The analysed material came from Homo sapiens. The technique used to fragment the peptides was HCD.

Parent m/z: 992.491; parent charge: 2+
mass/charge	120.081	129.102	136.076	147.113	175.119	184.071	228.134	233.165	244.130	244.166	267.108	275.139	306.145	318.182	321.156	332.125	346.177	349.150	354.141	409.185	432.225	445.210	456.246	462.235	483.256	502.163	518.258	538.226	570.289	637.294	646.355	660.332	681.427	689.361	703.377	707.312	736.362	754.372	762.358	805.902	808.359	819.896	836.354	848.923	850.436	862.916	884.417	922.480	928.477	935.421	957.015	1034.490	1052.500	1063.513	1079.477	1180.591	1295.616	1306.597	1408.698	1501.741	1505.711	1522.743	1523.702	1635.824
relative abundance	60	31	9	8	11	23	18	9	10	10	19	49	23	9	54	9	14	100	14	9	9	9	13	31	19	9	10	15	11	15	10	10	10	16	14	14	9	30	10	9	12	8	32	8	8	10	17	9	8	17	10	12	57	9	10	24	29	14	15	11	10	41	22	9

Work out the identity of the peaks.
y4: 483.256
y5 +S: 570.289
y7 +PS: 754.372
y10 +PSN: 1052.500
y11 +K: 1180.591
y12 +D: 1295.616
y13 +L: 1408.698
y14 +N: 1522.743
y15 +I: 1635.824
b3 +(carb)-TGF: 349.150
b4 +I: 462.235
b6 +NL: 689.361
b15++: 819.896
b16++ +E: 884.417
y7-H2O: 736.362
y10-H2O: 1034.490
y14-NH3: 1505.711
b2-H2O: 184.071
a3: 321.156
internal IN: 228.134
internal DK: 244.130
internal HE: 267.108
internal GFI: 318.182
internal SHE: 354.141
internal PSSH: 409.185
internal GFIN: 432.225
internal INLD: 456.246
internal PSSHE: 538.226
internal PSSHEV: 637.294
imm F: 120.081

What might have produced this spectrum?
1. (carb)-TGFINLDKPSNPSSHEVV - 0.99

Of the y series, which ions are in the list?
y4, y5, y7, y10, y11, y12, y13, y14 and y15.

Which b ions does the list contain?
b3, b4, b6, b15 and b16.